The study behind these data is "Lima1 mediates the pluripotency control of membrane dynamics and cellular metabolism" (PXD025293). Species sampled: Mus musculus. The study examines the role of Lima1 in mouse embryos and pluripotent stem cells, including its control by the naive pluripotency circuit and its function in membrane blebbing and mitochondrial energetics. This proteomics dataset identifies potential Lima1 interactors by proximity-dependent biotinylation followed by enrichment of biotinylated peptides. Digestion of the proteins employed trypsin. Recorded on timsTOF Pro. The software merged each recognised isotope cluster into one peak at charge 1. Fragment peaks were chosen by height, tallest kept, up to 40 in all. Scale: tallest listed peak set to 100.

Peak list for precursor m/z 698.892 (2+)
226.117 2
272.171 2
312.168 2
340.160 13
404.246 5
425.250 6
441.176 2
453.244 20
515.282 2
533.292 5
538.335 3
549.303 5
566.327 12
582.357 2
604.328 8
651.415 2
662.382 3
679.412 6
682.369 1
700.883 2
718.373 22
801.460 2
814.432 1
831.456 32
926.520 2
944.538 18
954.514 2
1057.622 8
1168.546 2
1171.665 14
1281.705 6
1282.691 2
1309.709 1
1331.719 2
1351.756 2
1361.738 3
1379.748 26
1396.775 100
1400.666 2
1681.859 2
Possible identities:
- PQNLLINAEGSIK: firm
Explained intensity: 85%
Cleavages seen: 8 of 12
Source protein: Cyclin-dependent kinase 2 (Cdk2, P97377)
Protein positions: 130-142
Organism: Mus musculus
Stretches of unproven order: P1-Q2, G10-K13
Interpreted peaks:
226.117 b2
312.168 a3
340.160 b3
404.246 y4
425.250 a4
453.244 b4
515.282 y5-H2O
533.292 y5
538.335 a5
549.303 b5-NH3
566.327 b5
604.328 y6
651.415 a6
662.382 b6-NH3
679.412 b6
718.373 y7
814.432 y8-NH3
831.456 y8
926.520 y9-H2O
944.538 y9
1057.622 y10
1171.665 y11
1281.705 y12-H2O
1282.691 y12-NH3
1396.775 prec